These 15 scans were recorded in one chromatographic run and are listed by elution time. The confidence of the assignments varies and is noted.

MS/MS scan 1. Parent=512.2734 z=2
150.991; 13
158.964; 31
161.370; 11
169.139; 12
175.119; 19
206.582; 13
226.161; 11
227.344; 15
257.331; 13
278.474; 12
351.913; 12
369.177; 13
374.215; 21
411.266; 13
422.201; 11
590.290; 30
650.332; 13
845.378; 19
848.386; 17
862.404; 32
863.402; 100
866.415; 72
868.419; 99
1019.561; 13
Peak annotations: 175.119: y1 +R, 374.215: y4 +GAA, 590.290: y6 +SE, 650.332: b3 +(tmtpro)-ESE
Top candidate: (tmtpro)-ESEGAAR [40%]

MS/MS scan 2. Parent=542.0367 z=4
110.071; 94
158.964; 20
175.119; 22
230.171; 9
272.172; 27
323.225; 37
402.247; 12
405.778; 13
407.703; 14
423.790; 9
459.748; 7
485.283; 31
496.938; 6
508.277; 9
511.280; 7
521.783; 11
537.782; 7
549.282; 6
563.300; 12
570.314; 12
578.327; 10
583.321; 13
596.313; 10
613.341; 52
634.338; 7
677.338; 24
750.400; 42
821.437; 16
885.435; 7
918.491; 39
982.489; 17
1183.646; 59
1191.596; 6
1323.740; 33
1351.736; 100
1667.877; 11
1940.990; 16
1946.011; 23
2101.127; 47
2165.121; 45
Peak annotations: no ion series assigned
Top candidate: unidentified

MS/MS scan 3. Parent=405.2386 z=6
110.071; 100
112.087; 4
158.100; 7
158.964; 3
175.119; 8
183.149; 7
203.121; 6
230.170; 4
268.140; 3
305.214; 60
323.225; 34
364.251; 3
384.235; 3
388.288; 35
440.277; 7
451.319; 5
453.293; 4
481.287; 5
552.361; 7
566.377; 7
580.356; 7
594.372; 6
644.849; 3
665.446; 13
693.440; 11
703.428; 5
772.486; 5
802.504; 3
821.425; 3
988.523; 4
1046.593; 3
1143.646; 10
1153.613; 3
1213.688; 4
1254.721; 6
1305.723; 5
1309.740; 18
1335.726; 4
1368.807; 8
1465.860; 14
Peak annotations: no ion series assigned
Top candidate: not identified

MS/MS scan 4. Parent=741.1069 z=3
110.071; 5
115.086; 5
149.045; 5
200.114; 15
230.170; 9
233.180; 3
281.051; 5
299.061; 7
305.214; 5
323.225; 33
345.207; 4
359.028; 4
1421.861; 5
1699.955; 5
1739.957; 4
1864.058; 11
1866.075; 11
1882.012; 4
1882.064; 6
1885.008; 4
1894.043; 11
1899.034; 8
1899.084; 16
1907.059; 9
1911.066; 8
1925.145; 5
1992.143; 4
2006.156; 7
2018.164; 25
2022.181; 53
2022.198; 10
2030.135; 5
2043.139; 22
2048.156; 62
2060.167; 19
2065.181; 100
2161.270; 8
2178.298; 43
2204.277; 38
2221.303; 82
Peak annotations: no ion series assigned
Top candidate: not identified

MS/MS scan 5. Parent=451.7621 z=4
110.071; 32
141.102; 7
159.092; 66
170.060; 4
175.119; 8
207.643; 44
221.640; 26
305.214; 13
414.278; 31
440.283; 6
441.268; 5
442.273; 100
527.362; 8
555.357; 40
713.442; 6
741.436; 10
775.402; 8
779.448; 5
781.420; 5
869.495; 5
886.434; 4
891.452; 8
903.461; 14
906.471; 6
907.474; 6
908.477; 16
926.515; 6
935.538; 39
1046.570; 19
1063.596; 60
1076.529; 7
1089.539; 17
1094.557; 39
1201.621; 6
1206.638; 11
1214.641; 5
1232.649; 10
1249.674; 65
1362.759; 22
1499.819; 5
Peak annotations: no ion series assigned
Top candidate: no confident match

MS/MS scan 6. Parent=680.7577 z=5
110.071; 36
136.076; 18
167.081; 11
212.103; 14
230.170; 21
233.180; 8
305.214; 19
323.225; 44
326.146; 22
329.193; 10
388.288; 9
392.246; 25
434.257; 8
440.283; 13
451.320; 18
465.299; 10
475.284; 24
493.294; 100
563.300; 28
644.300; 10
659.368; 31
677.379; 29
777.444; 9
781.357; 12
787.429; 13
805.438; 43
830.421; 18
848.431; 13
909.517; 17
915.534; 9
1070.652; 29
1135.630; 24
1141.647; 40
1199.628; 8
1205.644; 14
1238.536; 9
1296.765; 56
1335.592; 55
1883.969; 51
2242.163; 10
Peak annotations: no ion series assigned
Top candidate: no confident match

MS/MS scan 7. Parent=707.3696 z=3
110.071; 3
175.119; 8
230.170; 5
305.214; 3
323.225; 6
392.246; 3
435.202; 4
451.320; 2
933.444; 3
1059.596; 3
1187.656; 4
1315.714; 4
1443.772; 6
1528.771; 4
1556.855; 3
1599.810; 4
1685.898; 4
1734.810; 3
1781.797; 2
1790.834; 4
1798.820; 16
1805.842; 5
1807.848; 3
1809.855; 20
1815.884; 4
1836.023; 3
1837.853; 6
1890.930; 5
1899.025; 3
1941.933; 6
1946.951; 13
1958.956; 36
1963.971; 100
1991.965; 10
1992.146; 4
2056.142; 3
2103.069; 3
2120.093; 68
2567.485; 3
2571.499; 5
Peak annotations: no ion series assigned
Top candidate: no confident match

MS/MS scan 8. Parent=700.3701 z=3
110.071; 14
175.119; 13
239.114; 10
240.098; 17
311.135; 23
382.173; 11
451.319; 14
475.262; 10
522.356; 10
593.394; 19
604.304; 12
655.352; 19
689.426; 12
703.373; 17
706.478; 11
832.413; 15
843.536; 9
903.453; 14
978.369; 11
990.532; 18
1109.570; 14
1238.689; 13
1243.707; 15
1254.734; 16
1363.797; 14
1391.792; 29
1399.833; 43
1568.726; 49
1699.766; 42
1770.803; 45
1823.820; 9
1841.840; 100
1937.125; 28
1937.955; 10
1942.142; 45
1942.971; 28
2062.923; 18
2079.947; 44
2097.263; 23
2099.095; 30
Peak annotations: no ion series assigned
Top candidate: unidentified

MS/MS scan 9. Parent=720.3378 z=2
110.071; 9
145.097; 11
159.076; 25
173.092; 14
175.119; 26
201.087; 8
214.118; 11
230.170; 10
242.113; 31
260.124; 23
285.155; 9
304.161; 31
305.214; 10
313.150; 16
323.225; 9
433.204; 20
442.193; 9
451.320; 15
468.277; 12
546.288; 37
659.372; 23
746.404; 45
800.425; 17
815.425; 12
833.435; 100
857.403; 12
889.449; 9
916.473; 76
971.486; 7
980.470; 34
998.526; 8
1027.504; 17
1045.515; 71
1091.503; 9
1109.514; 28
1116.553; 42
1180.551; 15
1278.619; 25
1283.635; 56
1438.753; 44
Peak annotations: no ion series assigned
Top candidate: unidentified

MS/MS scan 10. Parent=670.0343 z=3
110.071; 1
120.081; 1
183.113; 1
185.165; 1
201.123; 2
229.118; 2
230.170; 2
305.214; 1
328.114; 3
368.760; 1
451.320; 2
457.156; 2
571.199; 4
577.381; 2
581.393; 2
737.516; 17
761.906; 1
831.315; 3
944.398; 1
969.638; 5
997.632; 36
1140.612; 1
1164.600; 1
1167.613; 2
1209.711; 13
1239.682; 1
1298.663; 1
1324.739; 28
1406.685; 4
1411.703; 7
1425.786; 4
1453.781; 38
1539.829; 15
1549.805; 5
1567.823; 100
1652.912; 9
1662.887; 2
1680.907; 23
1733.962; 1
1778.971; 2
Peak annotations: no ion series assigned
Top candidate: unassigned

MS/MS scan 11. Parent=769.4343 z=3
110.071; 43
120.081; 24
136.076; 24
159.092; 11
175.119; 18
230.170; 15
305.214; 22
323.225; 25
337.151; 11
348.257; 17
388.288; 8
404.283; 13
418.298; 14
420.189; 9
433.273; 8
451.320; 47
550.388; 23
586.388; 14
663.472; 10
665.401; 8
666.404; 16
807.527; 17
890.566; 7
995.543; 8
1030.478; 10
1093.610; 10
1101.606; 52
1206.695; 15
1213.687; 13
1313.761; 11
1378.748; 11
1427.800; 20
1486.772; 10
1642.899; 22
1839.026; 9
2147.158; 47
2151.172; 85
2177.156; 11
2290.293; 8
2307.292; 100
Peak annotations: no ion series assigned
Top candidate: unassigned

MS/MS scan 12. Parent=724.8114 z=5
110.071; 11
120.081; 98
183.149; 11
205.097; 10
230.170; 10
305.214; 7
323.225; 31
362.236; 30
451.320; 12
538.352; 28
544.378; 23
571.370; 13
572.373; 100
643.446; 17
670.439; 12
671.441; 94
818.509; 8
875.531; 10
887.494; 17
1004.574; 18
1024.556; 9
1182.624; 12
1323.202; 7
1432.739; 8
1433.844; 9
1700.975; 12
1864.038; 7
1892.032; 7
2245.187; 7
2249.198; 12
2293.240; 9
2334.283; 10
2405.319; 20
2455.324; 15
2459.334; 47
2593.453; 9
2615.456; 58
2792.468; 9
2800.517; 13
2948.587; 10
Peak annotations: no ion series assigned
Top candidate: none found

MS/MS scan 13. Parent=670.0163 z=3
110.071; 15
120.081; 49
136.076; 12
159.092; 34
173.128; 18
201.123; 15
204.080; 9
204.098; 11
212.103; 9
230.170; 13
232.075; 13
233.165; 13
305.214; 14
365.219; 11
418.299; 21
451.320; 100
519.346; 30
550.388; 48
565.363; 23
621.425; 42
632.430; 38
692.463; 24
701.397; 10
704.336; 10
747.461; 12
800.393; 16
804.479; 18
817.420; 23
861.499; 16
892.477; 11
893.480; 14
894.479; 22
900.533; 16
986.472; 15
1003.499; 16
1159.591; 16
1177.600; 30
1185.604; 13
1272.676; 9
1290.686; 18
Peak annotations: no ion series assigned
Top candidate: no peptide assigned

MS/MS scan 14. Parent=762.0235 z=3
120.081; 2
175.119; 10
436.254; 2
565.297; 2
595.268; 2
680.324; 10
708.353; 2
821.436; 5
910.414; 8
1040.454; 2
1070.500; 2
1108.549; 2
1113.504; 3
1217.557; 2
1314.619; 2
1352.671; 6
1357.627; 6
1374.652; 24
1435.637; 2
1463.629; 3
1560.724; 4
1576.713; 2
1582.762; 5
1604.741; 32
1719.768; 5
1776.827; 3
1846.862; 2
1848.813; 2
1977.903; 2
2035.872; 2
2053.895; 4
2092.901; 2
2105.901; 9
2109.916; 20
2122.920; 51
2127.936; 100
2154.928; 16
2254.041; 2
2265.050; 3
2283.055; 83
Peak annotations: no ion series assigned
Top candidate: unidentified

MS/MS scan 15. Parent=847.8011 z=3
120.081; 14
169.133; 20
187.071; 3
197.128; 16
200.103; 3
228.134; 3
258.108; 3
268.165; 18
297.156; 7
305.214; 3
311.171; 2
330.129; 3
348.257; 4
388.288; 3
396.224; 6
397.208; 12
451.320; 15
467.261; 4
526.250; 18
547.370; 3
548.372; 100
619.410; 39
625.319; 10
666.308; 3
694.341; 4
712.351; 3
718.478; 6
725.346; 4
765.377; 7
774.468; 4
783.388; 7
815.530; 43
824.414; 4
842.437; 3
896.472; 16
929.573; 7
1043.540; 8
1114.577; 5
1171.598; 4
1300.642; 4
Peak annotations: no ion series assigned
Top candidate: no peptide assigned

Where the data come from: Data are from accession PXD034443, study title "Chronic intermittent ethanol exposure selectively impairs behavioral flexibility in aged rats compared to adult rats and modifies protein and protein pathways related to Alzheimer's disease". Organism of origin: Rattus norvegicus. Sample details: material: hippocampus; time: young adult (8 weeks old at start); tmt mix: ethanol gavage and water gavage rats; fraction: 24. The digest was prepared with trypsin. Recorded on Q Exactive HF.